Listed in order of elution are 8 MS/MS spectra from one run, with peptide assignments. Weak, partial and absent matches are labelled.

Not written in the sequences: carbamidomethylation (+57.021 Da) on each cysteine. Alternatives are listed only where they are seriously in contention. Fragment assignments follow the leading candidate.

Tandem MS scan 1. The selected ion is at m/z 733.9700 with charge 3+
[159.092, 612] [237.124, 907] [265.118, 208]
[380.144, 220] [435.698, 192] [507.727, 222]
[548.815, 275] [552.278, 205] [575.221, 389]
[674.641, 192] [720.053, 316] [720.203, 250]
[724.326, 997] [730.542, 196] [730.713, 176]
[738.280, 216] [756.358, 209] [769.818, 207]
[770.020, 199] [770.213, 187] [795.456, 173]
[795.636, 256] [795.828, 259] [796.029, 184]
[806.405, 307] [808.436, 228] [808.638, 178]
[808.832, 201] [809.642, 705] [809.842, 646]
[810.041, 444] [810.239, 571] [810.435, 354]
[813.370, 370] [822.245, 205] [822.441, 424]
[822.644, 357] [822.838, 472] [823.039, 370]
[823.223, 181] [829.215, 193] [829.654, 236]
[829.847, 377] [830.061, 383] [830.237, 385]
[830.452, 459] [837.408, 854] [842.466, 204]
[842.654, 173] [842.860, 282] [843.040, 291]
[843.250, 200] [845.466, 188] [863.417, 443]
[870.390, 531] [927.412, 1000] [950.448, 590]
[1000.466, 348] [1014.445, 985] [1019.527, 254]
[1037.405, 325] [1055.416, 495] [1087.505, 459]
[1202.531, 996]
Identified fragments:
| m/z | ion |
|---|---|
| 756.358 | y5 |
| 813.370 | y6 +G |
| 870.390 | y7 +G |
| 435.698 | y7^2+ |
| 927.412 | y8 +G |
| 1014.445 | y9 +S |
| 507.727 | y9^2+ |
| 1055.416 | b13 |
| 265.118 | y2-CH4SO |
| 863.417 | y8-CH4SO |
| 950.448 | y9-CH4SO |
| 795.828 | y15-NH3^2+ |
| 575.221 | b8-H2O |
| 738.280 | b9-H2O |
| 1037.405 | b13-H2O |
| 159.092 | imm(W) |
Best candidate: GGGGSGGYYGQGGMSGGGWR[+28.0313]GM[+15.9949]Y (very weak)

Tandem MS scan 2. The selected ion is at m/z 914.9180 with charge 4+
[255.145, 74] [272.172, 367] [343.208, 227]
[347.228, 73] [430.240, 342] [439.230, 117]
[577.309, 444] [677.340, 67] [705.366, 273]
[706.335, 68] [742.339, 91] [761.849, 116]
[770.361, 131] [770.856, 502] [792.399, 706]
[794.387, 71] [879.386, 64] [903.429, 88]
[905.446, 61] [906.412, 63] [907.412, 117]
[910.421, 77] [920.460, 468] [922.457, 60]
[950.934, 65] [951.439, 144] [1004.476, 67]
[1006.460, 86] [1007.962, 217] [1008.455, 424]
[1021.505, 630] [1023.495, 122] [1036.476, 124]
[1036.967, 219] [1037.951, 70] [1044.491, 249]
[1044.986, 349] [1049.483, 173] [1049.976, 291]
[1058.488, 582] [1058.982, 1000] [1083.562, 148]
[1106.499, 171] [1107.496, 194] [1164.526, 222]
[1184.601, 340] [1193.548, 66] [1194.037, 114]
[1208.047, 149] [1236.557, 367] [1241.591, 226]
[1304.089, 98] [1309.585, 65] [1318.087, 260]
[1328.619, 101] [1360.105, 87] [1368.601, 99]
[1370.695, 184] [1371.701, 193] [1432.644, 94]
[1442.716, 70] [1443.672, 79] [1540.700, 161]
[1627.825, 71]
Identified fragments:
| m/z | ion |
|---|---|
| 272.172 | y2 +PR |
| 343.208 | y3 +A |
| 430.240 | y4 +S |
| 577.309 | y5 +F |
| 705.366 | y6 +Q |
| 792.399 | y7 +S |
| 920.460 | y8 +Q |
| 1021.505 | y9 +T |
| 1241.591 | y11 +GY |
| 1328.619 | y12 +S |
| 770.361 | y14^2+ +PN |
| 1106.499 | y30^3+ |
| 879.386 | b25^3+ |
| 255.145 | y2-NH3 |
| 903.429 | y8-NH3 |
| 1004.476 | y9-NH3 |
| 761.849 | y14-NH3^2+ |
| 1164.526 | y21-NH3^2+ |
| 1309.585 | b25-H2O^2+ |
| 1360.105 | b26-H2O^2+ |
| 910.421 | prec-H2O^4+ |
Best candidate: GPANGFRGGYDGYRP[+15.9949]SFSNTPNSGYTQSQFSAPR (very weak); alternatively GP[+15.9949]ANGFRGGYDGYRPSFSNTPNSGYTQSQFSAPR (very weak)
The peaks do not settle the modification site.

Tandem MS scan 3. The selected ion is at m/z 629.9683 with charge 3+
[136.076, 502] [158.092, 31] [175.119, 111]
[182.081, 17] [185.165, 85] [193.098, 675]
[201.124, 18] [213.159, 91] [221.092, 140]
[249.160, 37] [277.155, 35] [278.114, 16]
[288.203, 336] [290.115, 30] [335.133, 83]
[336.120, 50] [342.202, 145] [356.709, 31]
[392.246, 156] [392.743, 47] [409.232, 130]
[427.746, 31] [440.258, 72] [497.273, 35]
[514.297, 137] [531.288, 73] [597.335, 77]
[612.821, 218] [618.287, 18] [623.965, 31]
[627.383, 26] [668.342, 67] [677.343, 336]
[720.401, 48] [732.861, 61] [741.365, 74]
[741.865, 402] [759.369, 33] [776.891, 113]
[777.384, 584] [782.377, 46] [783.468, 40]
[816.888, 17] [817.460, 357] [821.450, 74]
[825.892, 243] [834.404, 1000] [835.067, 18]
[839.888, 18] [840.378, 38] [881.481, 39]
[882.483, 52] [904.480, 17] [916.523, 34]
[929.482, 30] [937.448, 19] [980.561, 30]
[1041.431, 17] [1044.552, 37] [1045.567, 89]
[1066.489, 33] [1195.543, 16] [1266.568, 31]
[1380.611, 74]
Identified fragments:
| m/z | ion |
|---|---|
| 175.119 | y1 +R |
| 288.203 | y2 +L |
| 514.297 | y4 +PE |
| 627.383 | y5 +I |
| 392.246 | y6^2+ +R |
| 531.288 | y8^2+ +YD |
| 612.821 | y9^2+ +Y |
| 677.343 | y10^2+ +E |
| 741.865 | y11^2+ +Q[+0.9840] |
| 777.384 | y12^2+ +A |
| 834.404 | y13^2+ +N |
| 221.092 | b2 +GY |
| 335.133 | b3 +N |
| 158.092 | y1-NH3 |
| 497.273 | y4-NH3 |
| 881.481 | y7-NH3 |
| 1044.552 | y8-NH3 |
| 668.342 | y10-H2O^2+ |
| 732.861 | y11-H2O^2+ |
| 825.892 | y13-NH3^2+ |
| 193.098 | a2 |
| 623.965 | prec-H2O^3+ |
| 278.114 | YN internal |
| 136.076 | imm(Y) |
Best candidate: GYNAQ[+0.9840]EYYDRIPELR (strong)
Monoisotopic mass: 1886.8799 Da
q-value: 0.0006

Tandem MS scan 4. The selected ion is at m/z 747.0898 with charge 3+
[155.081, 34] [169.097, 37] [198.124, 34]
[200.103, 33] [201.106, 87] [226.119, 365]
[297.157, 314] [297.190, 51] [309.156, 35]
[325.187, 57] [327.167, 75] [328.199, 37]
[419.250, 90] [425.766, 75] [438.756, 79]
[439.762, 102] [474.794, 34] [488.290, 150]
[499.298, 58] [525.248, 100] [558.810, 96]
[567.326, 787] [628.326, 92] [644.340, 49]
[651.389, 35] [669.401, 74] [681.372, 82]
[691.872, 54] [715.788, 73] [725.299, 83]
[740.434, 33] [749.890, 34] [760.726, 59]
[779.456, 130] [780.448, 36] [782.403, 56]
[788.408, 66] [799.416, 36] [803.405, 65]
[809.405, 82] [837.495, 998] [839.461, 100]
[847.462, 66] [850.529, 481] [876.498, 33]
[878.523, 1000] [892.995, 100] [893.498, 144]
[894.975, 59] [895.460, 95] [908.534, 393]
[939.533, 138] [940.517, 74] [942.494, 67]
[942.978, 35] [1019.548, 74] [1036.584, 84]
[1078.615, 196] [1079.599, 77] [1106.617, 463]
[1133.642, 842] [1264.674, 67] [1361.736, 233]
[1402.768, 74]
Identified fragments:
| m/z | ion |
|---|---|
| 499.298 | y5 |
| 669.401 | y7 +GL |
| 740.434 | y8 +A |
| 837.495 | y9 +P |
| 419.250 | y9^2+ |
| 908.534 | y10 +A |
| 1036.584 | y11 +Q |
| 1133.642 | y12 +P |
| 567.326 | y12^2+ |
| 1264.674 | y13 +M |
| 1361.736 | y14 +P |
| 681.372 | y14^2+ |
| 651.389 | b7 |
| 779.456 | b9 +AG |
| 878.523 | b10 +V |
| 439.762 | b10^2+ |
| 488.290 | b11^2+ +P |
| 1106.617 | b12 +M |
| 1402.768 | b15 +PQA |
| 1019.548 | y11-NH3 |
| 558.810 | y12-NH3^2+ |
| 850.529 | a10 |
| 1078.615 | a12 |
| 155.081 | GP internal |
| 169.097 | PA internal |
| 198.124 | PQ-CO internal |
| 200.103 | QA internal |
| 226.119 | PQ internal |
| 297.157 | PQA internal |
| 325.187 | PAGV internal |
| 525.248 | PMPQA internal |
Best candidate: [+28.0313]-AAGRGIPAGVPMPQAPAGLAGPVR (weak)

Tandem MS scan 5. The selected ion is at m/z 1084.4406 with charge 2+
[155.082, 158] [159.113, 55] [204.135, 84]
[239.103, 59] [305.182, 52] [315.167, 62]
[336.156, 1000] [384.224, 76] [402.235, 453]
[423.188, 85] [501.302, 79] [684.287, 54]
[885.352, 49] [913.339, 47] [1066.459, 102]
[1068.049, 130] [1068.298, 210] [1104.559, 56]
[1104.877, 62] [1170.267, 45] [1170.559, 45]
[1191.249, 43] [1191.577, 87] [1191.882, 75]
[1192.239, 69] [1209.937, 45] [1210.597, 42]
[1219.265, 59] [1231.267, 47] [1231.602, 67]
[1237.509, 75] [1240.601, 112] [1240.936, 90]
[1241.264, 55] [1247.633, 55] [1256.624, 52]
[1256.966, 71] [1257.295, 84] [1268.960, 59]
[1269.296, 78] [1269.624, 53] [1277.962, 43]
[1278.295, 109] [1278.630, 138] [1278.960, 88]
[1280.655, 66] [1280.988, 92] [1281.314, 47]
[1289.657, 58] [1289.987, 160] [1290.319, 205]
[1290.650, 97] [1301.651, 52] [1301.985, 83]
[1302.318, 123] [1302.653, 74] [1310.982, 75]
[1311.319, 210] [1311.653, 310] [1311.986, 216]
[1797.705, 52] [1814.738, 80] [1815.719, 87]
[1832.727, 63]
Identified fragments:
| m/z | ion |
|---|---|
| 239.103 | y2 +GY |
| 336.156 | y3 +P |
| 423.188 | y4 +S |
| 1066.459 | y12 |
| 1832.727 | b21 |
| 913.339 | b9-H2O |
Best candidate: GFGDGYNGYGGGPGGGNFGGSPGY (strong)
Monoisotopic mass: 2166.8668 Da
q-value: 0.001
Protein match: Heterogeneous nuclear ribonucleoproteins A2/B1 (HNRNPA2B1, P22626)
Termini: one end was not made by the enzyme

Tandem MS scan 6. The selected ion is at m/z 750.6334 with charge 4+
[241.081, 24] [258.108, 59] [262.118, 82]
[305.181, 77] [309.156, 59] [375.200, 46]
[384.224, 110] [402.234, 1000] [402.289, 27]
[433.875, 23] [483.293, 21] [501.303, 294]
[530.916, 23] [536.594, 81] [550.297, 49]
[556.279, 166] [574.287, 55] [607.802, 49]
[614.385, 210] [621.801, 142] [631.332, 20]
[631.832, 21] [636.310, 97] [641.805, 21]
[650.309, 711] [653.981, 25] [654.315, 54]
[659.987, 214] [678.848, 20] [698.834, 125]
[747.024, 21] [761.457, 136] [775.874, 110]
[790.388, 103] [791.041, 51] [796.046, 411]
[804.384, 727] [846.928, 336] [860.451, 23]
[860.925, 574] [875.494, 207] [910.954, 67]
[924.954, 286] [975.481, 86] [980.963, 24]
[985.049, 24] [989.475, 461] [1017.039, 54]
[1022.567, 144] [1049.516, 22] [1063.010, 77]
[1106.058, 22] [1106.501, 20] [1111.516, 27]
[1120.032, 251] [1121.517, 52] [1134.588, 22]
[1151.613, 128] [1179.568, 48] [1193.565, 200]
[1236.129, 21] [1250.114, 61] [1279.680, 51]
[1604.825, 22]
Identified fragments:
| m/z | ion |
|---|---|
| 305.181 | y3 +TGK |
| 402.234 | y4 +P |
| 501.303 | y5 +V |
| 614.385 | y6 +I |
| 761.457 | y7 +F |
| 875.494 | y8 +N |
| 1022.567 | y9 +F |
| 1151.613 | y10 +E |
| 556.279 | b10^2+ |
| 621.801 | b11^2+ +M |
| 650.309 | b12^2+ +G |
| 433.875 | b12^3+ |
| 698.834 | b13^2+ +P |
| 775.874 | b15^2+ +PG |
| 804.384 | b16^2+ +G |
| 536.594 | b16^3+ |
| 860.925 | b17^2+ +L |
| 574.287 | b17^3+ |
| 924.954 | b18^2+ +Q |
| 989.475 | b19^2+ +E |
| 659.987 | b19^3+ |
| 1063.010 | b20^2+ +F |
| 1120.032 | b21^2+ +N |
| 747.024 | b21^3+ |
| 1193.565 | b22^2+ +F |
| 796.046 | b22^3+ |
| 1250.114 | b23^2+ +I |
| 384.224 | y4-H2O |
| 483.293 | y5-H2O |
| 1134.588 | y10-NH3 |
| 631.332 | y11-H2O^2+ |
| 980.963 | b19-NH3^2+ |
| 1111.516 | b21-NH3^2+ |
| 258.108 | QE internal |
| 262.118 | FN internal |
| 309.156 | GPPG internal |
| 375.200 | NFI internal |
| 550.297 | PPGGLQ internal |
| 631.832 | y11-H2O^2+ 13C |
Best candidate: GR[+28.0313]GRGQGNWNMGPPGGLQEFNFIVPTGK (weak); alternatively GRGR[+28.0313]GQGNWNMGPPGGLQEFNFIVPTGK (weak)
The peaks do not settle the modification site.
Protein match: Far upstream element-binding protein 1 (FUBP1, Q96AE4)

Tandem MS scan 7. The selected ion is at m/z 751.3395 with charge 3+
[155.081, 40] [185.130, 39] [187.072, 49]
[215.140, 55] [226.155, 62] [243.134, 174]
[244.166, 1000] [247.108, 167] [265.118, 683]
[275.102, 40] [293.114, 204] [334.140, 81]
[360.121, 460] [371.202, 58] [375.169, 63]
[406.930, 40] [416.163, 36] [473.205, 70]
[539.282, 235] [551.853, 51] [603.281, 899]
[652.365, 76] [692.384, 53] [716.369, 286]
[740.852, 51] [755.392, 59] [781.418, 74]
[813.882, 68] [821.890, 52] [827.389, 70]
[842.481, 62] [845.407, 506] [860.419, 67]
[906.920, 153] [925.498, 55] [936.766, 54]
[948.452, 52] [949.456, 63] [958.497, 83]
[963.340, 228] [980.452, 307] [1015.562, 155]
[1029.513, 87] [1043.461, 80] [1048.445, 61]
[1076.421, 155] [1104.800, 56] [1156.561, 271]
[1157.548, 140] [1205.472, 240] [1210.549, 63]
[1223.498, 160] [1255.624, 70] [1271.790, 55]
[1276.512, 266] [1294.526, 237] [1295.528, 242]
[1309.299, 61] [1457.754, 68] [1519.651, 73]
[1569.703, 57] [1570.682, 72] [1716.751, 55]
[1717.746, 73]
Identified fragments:
| m/z | ion |
|---|---|
| 244.166 | y2 +PK |
| 603.281 | y5 +PM[+15.9949]D |
| 716.369 | y6 +L |
| 845.407 | y7 +E |
| 958.497 | y8 +I |
| 1029.513 | y9 +A |
| 813.882 | y14^2+ |
| 906.920 | y16^2+ +GE |
| 980.452 | y17^2+ +F |
| 293.114 | b2 +EY |
| 1223.498 | b10 |
| 1294.526 | b11 +A |
| 226.155 | y2-H2O |
| 539.282 | y5-CH4SO |
| 652.365 | y6-CH4SO |
| 827.389 | y7-H2O |
| 948.452 | y17-CH4SO^2+ |
| 275.102 | b2-H2O |
| 963.340 | b8-H2O |
| 1076.421 | b9-H2O |
| 1205.472 | b10-H2O |
| 1276.512 | b11-H2O |
| 265.118 | a2 |
| 185.130 | AI internal |
| 187.072 | GE internal |
| 215.140 | IE-CO internal |
| 243.134 | IE internal |
| 334.140 | FGE internal |
| 360.121 | PM[+15.9949]D internal |
| 473.205 | LPM[+15.9949]D internal |
| 1295.528 | b11 13C |
Best candidate: EYFGEFGEIEAIELPM[+15.9949]DPK and a sodium ion in place of a proton (+21.982 Da), position not fixed by the fragments (strong)
Protein match: Heterogeneous nuclear ribonucleoprotein A/B (HNRNPAB, Q99729)

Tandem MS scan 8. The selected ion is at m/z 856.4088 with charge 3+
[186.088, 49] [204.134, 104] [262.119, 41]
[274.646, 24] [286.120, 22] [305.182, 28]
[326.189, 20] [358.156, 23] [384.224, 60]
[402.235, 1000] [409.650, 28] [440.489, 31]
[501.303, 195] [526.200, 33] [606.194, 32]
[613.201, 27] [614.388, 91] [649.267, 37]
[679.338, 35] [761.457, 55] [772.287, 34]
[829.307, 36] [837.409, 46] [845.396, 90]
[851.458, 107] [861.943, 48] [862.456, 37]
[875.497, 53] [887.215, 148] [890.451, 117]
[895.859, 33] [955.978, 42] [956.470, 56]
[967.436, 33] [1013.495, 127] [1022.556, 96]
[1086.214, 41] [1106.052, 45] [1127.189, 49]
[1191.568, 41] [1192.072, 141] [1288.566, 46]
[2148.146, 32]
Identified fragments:
| m/z | ion |
|---|---|
| 204.134 | y2 +GK |
| 305.182 | y3 +T |
| 402.235 | y4 +P |
| 501.303 | y5 +V |
| 614.388 | y6 +I |
| 761.457 | y7 +F |
| 875.497 | y8 +N |
| 861.943 | y16^2+ |
| 890.451 | y17^2+ +G |
| 955.978 | y18^2+ +M |
| 1191.568 | y22^2+ |
| 186.088 | b2 +GQ |
| 384.224 | y4-H2O |
| 526.200 | b5-NH3 |
| 262.119 | FN internal |
| 286.120 | MGP internal |
Best candidate: GQGNWNMGPPGGLQEFNFIVPTGK and a sodium ion in place of a proton (+21.982 Da), position not fixed by the fragments (strong)
Protein match: Far upstream element-binding protein 1 (FUBP1, Q96AE4)

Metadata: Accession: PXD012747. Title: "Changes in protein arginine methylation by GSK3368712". This sample is of Homo sapiens origin. Digested with trypsin. The data were collected using HCD fragmentation.